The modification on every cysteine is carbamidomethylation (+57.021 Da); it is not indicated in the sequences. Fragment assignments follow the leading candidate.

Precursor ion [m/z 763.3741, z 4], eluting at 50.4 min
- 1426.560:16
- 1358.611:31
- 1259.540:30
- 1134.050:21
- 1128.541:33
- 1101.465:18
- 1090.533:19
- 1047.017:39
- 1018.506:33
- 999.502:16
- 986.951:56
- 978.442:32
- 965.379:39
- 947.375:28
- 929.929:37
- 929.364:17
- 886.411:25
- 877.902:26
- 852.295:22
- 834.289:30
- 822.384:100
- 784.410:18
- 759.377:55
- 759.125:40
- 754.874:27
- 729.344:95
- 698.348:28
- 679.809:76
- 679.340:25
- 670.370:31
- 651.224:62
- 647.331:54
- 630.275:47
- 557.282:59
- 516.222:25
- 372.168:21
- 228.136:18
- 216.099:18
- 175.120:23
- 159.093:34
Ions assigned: 175.120: y(1) | 1018.506: y(17)++ | 1047.017: y(18)++ | 1090.533: y(19)++ | 1134.050: y(20)++ | 557.282: b(6) | 670.370: b(7) | 784.410: b(8) | 759.125: precursor-NH3++++ | 759.377: precursor-NH3++++ isotope
Ranked matches:
#1 RSAGGQLNSSGPSASQLQQLQMQLQLER, carrying a calcium ion in place of two protons (+37.947 Da) at an undetermined site 40%
#2 something else 60%

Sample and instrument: The peptides come from proteins digested with trypsin. The peptide ions were fragmented by HCD; the mass spectrometer was Orbitrap Exploris 480.